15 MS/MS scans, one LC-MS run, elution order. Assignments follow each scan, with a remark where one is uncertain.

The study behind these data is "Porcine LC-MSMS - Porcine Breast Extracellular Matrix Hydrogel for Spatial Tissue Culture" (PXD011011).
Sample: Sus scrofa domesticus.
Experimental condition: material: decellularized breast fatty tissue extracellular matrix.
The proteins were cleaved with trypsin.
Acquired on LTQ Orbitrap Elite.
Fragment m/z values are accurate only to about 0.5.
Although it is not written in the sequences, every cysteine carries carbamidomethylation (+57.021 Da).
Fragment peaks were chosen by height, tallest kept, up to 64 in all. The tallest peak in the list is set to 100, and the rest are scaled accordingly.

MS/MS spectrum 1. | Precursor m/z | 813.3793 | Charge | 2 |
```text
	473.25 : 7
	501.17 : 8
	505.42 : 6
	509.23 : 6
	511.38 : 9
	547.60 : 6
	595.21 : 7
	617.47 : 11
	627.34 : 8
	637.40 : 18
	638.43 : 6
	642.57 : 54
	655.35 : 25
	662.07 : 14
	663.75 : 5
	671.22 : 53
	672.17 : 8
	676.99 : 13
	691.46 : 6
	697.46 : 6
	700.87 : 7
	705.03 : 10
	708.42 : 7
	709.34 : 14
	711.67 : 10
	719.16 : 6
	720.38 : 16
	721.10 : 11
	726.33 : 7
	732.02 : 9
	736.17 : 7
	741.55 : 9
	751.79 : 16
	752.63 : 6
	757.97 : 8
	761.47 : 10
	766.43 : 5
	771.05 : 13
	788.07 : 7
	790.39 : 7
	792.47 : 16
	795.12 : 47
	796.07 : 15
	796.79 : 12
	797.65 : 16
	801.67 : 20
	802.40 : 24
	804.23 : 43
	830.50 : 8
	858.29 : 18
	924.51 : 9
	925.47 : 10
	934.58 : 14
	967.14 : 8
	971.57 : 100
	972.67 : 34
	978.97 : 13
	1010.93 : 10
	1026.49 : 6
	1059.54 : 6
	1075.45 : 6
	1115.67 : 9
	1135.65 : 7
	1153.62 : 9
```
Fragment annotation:
- 473.25: y4+
- 511.38: b6+
- 617.47: y6+
- 627.34: a8+
- 637.40: b8-H2O+
- 638.43: b8-H2O+ isotope
- 642.57: y14++
- 655.35: b8+
- 671.22: y15++
- 801.67: y8+
- 804.23: parent-H2O++
- 971.57: y10+
- 972.67: y10+ isotope
- 1115.67: y12+
- 1135.65: b14-H2O+
- 1153.62: b14+
Peptide: GEVGPAGSP[Oxidation]GPSGSP[Oxidation]GQR, 0.75

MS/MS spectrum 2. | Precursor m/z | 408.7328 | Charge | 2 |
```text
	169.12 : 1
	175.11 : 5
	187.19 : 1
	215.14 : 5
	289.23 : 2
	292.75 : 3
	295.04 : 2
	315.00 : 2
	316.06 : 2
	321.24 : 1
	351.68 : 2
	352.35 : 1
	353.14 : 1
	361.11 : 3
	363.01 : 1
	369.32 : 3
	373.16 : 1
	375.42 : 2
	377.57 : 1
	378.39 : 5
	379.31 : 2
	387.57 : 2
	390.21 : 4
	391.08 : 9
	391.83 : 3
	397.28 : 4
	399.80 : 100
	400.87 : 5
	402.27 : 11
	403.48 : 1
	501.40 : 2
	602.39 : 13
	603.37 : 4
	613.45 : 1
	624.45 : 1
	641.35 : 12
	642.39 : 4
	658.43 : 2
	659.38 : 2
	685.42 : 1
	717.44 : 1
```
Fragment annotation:
- 175.11: y1+
- 215.14: b2+
- 292.75: y5-H2O++
- 316.06: b3+
- 397.28: b4-H2O+
- 399.80: parent-H2O++
- 402.27: y3+
- 501.40: y4+
- 602.39: y5+
- 603.37: y5+ isotope
- 642.39: b6+
Peptide: VDTVLNR, 0.99
Theoretical neutral mass: 815.4501 Da

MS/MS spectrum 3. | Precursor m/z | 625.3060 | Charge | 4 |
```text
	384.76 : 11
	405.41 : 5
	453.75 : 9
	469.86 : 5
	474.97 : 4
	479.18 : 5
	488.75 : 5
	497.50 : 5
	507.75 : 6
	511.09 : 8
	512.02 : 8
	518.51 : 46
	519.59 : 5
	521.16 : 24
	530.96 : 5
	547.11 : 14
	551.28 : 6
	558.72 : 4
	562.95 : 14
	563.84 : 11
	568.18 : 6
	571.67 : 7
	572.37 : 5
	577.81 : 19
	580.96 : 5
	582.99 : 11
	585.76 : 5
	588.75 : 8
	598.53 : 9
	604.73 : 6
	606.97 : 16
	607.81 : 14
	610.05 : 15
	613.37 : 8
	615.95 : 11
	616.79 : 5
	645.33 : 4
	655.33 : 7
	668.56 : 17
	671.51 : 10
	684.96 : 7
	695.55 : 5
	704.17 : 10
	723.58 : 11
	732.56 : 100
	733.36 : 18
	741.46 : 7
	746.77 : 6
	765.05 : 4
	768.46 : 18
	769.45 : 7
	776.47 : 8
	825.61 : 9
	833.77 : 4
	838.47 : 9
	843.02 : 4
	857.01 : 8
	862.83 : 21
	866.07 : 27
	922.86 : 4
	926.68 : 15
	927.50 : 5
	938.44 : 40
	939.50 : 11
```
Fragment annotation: no assignments
Peptide: none found

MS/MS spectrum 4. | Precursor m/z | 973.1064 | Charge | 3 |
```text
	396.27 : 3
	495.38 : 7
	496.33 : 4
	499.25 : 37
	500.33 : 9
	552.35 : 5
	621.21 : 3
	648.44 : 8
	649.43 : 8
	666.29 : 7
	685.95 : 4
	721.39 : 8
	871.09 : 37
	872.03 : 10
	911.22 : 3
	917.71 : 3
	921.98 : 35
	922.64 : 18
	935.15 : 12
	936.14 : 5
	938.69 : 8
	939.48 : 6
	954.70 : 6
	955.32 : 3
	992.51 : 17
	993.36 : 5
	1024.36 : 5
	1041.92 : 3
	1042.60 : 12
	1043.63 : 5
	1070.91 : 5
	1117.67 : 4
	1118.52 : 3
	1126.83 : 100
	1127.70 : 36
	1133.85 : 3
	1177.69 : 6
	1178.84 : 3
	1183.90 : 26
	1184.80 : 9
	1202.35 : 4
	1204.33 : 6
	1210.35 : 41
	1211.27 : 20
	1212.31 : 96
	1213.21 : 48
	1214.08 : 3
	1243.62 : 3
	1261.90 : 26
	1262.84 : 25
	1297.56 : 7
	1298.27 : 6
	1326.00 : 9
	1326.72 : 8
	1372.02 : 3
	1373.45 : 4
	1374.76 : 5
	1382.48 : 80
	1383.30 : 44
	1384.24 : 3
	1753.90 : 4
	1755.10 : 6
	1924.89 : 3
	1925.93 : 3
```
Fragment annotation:
- 499.25: y5+
- 500.33: y5+ isotope
- 552.35: b7+
- 666.29: b8+
- 685.95: y14++
- 721.39: y15++
- 871.09: y9+ or y18++
- 921.98: y30+++
- 935.15: y20++ or b11+
- 1042.60: y11+
- 1043.63: y11+ isotope
- 1126.83: y24++
- 1183.90: y25++
- 1210.35: b27++
- 1212.31: y26++
- 1261.90: y27++
- 1326.00: y29++
- 1372.02: b31++
- 1382.48: y30++
Peptide: GPP[Oxidation]GAVGNP[Oxidation]GVNGAP[Oxidation]GEAGRDGNP[Oxidation]GSDGPP[Oxidation]GR, 0.70

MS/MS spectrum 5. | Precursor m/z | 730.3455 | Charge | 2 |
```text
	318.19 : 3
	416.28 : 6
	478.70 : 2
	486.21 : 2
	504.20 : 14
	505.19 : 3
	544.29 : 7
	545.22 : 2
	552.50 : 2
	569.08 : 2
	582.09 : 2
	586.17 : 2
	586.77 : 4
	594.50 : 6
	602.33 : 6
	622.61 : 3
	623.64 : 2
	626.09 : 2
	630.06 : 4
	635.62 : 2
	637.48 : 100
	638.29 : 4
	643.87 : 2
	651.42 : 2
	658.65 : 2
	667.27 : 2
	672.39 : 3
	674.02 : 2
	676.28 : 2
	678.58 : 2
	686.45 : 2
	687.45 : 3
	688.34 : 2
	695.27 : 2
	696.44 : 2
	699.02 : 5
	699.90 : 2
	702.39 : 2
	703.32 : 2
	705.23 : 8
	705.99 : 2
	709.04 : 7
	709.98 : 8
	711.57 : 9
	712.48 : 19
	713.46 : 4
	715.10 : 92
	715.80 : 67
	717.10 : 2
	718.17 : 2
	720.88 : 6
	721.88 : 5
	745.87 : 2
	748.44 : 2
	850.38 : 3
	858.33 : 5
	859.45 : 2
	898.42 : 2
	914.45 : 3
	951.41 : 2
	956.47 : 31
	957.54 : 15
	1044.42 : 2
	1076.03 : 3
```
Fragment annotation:
- 416.28: y4+
- 478.70: y10++
- 504.20: b5+
- 505.19: b5+ isotope
- 602.33: y6+
- 637.48: y13++
- 715.10: y7+
- 858.33: b9+
- 859.45: b9+ isotope
- 956.47: y10+
- 957.54: y10+ isotope
- 1044.42: b11+
Peptide: GEP[Oxidation]GFP[Oxidation]GALGEP[Oxidation]GAR, 0.70

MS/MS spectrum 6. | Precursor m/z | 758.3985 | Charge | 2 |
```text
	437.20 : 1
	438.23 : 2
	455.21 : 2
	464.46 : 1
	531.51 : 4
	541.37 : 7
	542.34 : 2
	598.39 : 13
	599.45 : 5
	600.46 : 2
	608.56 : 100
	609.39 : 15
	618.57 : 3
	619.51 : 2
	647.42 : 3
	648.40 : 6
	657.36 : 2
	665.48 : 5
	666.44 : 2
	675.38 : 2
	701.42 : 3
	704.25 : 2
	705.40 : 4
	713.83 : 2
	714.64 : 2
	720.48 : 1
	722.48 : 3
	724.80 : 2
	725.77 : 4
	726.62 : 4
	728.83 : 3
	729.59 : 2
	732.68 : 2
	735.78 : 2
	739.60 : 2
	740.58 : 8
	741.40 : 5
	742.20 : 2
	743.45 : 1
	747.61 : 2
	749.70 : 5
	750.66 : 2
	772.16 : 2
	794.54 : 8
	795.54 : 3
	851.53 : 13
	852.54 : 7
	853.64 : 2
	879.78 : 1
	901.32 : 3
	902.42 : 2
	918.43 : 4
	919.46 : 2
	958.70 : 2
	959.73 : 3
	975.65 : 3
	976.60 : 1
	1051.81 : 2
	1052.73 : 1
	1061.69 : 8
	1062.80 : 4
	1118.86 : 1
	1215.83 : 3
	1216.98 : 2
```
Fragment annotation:
- 438.23: b5-NH3+
- 455.21: b5+
- 531.51: y11++
- 541.37: y5+
- 542.34: y5+ isotope
- 598.39: y6+
- 599.45: y6+ isotope
- 608.56: y13++
- 647.42: b7-H2O+
- 648.40: b7-NH3+
- 705.40: b8-NH3+
- 722.48: b8+
- 794.54: y8+
- 795.54: y8+ isotope
- 851.53: y9+
- 852.54: y9+ isotope
- 918.43: b10+
- 919.46: b10+ isotope
- 975.65: b11+
- 976.60: b11+ isotope
- 1061.69: y11+
- 1062.80: y11+ isotope
- 1215.83: y13+
- 1216.98: y13+ isotope
Peptide: EGNPGPLGPVGPP[Oxidation]GVR, 0.35

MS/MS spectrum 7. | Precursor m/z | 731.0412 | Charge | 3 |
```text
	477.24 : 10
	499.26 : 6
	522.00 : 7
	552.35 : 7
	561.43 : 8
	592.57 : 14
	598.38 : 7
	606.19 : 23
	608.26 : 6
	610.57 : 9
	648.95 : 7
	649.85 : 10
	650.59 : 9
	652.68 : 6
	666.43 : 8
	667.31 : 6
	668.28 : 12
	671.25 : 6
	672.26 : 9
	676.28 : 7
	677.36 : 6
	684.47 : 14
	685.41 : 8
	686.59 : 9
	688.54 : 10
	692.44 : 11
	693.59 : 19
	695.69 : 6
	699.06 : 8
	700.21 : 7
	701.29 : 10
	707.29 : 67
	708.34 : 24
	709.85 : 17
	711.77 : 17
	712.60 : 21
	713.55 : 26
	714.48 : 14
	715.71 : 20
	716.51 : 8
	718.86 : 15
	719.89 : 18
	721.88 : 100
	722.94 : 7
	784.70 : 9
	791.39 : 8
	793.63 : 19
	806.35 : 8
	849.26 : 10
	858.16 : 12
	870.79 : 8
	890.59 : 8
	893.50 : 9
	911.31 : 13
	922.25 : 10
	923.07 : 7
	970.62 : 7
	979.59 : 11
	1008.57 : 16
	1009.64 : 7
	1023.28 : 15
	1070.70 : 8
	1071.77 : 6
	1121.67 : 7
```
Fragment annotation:
- 477.24: y4+
- 499.26: b5+
- 561.43: y10++
- 592.57: b12++
- 598.38: b6+
- 606.19: y5+
- 649.85: b13++
- 684.47: b14-H2O++
- 693.59: b14++
- 707.29: y6+
- 793.63: b16++
- 806.35: y7+
- 858.16: b17++
- 893.50: y8+
- 922.25: b18++
- 979.59: b19++
- 1008.57: y9+
- 1009.64: y9+ isotope
- 1023.28: b20++ or y20-H2O++
- 1070.70: b11+
- 1071.77: b11+ isotope
- 1121.67: y10+
Peptide: KVDGVVQSSGILDSVTEQDSK, 0.99
Theoretical neutral mass: 2190.1016 Da; Cleavage: one end was not made by the enzyme

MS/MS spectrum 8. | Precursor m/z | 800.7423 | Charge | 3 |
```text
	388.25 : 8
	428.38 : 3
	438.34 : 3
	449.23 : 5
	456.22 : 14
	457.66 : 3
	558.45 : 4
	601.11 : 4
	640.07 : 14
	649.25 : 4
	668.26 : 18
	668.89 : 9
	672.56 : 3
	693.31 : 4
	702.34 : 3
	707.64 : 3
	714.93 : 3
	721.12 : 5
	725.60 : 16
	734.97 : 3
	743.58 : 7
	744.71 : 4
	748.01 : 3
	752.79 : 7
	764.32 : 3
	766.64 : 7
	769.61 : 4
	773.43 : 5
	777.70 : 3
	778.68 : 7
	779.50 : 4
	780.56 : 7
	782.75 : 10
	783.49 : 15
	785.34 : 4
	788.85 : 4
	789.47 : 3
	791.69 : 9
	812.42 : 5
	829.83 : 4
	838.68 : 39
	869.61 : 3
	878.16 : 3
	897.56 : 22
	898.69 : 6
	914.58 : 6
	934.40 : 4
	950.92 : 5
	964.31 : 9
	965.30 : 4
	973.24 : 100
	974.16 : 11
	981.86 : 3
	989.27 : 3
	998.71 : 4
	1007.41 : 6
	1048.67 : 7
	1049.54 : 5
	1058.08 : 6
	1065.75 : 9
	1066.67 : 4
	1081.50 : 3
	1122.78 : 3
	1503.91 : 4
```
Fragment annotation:
- 388.25: y4+
- 438.34: b5-H2O+
- 456.22: b5+
- 558.45: y6+
- 640.07: y14++
- 668.26: y15++
- 672.56: y7+
- 725.60: b8+ or y8-H2O+
- 766.64: y17++
- 783.49: y9-NH3+
- 812.42: b9+
- 838.68: y19++
- 869.61: b10+
- 897.56: y10+
- 898.69: y10+ isotope
- 964.31: y22-H2O++
- 973.24: y22++
- 1058.08: y24++
- 1065.75: b12+
- 1066.67: b12+ isotope
- 1122.78: b13+
- 1503.91: b17+
Peptide: GEVGLP[Oxidation]GVSGPVGPP[Oxidation]GNPGANGLP[Oxidation]GAK, 0.35

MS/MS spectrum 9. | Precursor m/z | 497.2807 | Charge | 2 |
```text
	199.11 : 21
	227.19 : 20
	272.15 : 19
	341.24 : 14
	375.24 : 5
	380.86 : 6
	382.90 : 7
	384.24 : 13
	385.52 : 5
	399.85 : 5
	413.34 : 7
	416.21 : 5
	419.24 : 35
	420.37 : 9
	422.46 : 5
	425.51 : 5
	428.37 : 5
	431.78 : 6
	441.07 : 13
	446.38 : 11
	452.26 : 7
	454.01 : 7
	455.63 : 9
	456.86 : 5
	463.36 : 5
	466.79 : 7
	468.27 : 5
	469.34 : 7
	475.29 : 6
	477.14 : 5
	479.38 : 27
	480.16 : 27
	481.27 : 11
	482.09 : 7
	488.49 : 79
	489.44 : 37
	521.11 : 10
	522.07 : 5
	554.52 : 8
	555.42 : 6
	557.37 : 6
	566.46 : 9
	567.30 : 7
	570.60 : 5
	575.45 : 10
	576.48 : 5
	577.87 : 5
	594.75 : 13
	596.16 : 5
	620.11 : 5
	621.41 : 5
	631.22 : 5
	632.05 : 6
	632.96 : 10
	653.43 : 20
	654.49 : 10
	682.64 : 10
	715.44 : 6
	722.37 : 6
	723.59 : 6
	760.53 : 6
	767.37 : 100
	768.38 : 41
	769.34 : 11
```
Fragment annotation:
- 199.11: a2+
- 227.19: b2+
- 272.15: y2+
- 341.24: b3+
- 384.24: y6++
- 419.24: y3+
- 420.37: y3+ isotope
- 428.37: b4+
- 488.49: parent-H2O++
- 557.37: b5-H2O+
- 566.46: y4+
- 575.45: b5+
- 576.48: b5+ isotope
- 653.43: y5+
- 654.49: y5+ isotope
- 722.37: b6+
- 767.37: y6+
- 768.38: y6+ isotope
Peptide: LLNSFFPR, 0.99
Theoretical neutral mass: 992.5444 Da; Cleavage: one end was not made by the enzyme

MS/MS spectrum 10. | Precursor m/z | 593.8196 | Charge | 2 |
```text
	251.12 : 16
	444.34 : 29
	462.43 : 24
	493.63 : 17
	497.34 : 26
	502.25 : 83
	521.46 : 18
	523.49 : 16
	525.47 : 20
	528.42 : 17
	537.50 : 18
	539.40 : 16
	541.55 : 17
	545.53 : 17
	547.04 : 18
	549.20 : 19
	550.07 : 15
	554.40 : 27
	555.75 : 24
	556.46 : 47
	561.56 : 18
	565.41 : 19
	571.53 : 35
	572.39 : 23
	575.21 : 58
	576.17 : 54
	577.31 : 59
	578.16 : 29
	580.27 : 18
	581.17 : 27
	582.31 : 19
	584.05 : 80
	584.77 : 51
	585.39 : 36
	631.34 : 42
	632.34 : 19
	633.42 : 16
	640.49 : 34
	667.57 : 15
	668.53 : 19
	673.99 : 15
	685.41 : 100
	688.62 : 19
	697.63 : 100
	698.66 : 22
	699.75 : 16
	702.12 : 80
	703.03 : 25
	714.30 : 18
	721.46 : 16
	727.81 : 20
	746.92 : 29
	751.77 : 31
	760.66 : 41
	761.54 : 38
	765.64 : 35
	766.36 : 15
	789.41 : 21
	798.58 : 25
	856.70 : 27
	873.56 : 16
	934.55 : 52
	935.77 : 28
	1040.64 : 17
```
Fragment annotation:
- 502.25: y4+
- 539.40: b5-NH3+
- 556.46: b5+
- 584.77: parent-H2O++
- 631.34: y5+
- 632.34: y5+ isotope
- 685.41: b6+
- 798.58: b7+
- 1040.64: b9+
Peptide: TVQNLEIELQ, 0.30

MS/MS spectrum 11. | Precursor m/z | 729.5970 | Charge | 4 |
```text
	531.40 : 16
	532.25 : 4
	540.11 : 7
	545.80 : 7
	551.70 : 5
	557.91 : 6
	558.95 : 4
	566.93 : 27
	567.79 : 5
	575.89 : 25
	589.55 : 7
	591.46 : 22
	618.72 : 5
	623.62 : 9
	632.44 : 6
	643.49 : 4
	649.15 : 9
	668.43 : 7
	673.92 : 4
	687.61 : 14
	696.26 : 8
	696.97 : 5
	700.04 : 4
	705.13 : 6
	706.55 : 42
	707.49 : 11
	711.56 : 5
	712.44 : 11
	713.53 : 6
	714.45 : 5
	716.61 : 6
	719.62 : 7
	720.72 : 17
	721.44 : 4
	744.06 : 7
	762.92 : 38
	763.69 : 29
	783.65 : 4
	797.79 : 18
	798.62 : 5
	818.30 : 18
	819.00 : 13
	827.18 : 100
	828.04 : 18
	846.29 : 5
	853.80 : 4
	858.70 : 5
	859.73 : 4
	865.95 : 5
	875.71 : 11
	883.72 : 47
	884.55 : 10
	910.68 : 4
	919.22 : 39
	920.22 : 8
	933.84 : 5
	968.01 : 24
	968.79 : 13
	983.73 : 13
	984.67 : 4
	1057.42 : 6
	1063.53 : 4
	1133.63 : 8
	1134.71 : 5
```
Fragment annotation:
- 575.89: b10++
- 591.46: y10++
- 649.15: y11++
- 668.43: y6+
- 696.26: b12++
- 706.55: y12++
- 762.92: y13++
- 827.18: y14++
- 875.71: y23+++
- 883.72: y15++
- 919.22: y16++
- 983.73: y17++
Peptide: QYSHEGTFEAIQLDDERIDSLSSFK, 0.99
Theoretical neutral mass: 2914.3621 Da; Cleavage: one end was not made by the enzyme

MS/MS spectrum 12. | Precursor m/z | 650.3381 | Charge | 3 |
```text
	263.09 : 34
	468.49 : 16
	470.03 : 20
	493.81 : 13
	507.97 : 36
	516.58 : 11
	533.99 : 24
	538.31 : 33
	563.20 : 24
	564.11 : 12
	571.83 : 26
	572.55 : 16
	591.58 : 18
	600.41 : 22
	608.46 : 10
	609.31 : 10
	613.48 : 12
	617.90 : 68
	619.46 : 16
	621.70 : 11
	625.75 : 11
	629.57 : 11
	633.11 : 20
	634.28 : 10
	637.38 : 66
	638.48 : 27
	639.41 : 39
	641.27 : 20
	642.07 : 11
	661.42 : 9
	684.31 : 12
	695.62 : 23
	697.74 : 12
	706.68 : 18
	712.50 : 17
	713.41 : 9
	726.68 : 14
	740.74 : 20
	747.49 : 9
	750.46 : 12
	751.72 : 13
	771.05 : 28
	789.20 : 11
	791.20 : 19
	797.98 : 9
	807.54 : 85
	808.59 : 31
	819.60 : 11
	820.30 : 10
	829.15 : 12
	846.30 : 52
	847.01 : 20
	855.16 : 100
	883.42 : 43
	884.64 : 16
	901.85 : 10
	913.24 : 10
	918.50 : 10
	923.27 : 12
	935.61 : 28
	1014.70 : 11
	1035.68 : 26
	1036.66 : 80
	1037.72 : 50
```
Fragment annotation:
- 468.49: y8++
- 507.97: b9++
- 533.99: y9++
- 538.31: y4+
- 571.83: b10++
- 600.41: b11++
- 619.46: y11++ or y5-H2O+
- 637.38: y5+
- 638.48: y5+ isotope
- 706.68: b13++
- 712.50: b6+
- 713.41: b6+ isotope
- 740.74: y13++
- 750.46: y6+
- 771.05: b14++
- 807.54: y7+
- 808.59: y7+ isotope
- 883.42: b8+
- 935.61: y8+
- 1014.70: b9+
Peptide: KLEVELGNMQGLVEDFK, 0.99
Theoretical neutral mass: 1947.9976 Da; Cleavage: one end was not made by the enzyme

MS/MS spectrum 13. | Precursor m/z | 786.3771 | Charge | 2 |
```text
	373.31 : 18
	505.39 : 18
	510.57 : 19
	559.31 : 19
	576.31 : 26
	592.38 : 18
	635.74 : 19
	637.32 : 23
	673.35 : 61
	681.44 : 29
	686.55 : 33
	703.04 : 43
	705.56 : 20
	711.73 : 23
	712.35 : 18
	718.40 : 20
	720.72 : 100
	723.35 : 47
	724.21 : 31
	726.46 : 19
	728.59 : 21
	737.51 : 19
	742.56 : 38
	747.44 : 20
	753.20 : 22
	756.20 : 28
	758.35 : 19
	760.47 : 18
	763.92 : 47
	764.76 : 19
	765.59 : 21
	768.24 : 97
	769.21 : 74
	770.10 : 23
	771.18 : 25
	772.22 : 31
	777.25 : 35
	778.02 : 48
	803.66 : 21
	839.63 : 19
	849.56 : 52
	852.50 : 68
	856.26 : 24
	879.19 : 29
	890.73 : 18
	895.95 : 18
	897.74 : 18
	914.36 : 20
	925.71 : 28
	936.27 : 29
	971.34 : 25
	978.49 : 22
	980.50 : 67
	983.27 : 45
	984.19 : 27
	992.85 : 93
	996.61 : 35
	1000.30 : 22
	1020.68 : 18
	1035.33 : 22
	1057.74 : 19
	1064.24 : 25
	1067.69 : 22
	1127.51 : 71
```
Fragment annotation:
- 505.39: b5+
- 559.31: b6-NH3+
- 576.31: b6+
- 592.38: y5+
- 723.35: b7+
- 777.25: parent-H2O++
- 849.56: y7+
- 852.50: b8+
- 980.50: b9+
- 996.61: y8+
- 1067.69: y9+
- 1127.51: b10+
Peptide: AGTFQAFEQFGQQL, 0.75

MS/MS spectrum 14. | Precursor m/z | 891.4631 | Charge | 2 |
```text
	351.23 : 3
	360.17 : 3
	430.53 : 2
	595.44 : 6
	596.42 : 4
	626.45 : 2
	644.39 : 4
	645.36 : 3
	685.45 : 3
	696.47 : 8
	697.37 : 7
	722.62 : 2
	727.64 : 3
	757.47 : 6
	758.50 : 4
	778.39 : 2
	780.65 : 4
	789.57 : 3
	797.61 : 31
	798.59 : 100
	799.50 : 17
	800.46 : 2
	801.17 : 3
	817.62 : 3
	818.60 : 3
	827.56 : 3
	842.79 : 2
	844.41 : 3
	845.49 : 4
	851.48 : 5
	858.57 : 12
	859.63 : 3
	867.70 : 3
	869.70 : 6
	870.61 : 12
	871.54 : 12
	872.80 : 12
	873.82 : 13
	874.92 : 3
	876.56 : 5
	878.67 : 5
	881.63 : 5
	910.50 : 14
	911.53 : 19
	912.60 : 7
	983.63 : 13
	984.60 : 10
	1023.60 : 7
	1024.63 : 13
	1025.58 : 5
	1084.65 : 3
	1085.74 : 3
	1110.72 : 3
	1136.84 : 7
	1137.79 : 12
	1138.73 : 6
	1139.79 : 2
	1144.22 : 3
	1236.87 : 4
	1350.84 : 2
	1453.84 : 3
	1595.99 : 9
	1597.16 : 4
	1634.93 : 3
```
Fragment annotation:
- 351.23: y3+
- 595.44: y5+
- 626.45: b6-H2O+
- 644.39: b6+
- 696.47: y6+
- 757.47: b7+
- 797.61: y7+
- 870.61: b8+
- 881.63: parent-H2O++
- 910.50: y8+
- 983.63: b9+
- 984.60: b9+ isotope
- 1023.60: y9+
- 1084.65: b10+
- 1136.84: y10+
- 1350.84: y12+
Peptide: GQPFDVLLITTDEGFK isolated at M+2, 0.99
Theoretical neutral mass: 1778.9091 Da

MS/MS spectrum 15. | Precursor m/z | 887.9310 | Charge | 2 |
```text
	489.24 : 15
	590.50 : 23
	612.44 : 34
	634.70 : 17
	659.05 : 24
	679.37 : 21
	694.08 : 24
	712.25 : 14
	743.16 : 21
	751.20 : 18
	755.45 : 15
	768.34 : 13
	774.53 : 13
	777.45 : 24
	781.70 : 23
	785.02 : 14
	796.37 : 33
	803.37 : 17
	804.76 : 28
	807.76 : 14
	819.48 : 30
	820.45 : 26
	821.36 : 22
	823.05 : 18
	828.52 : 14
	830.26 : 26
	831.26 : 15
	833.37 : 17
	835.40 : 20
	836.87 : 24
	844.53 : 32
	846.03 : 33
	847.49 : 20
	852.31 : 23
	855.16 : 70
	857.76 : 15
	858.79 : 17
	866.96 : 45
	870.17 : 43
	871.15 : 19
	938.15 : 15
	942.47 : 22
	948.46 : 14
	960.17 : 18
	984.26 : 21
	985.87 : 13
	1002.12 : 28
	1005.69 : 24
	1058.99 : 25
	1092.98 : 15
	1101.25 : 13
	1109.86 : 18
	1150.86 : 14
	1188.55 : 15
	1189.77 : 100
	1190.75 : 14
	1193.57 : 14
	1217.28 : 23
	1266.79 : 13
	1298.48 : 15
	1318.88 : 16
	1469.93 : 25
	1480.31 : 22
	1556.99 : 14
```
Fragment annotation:
- 828.52: b7-H2O+
- 1189.77: y10+
- 1190.75: y10+ isotope
- 1193.57: b10+
- 1318.88: y11+
- 1469.93: b12+
- 1556.99: b13+
Peptide: TQNLEPYFEAYISSL, 0.45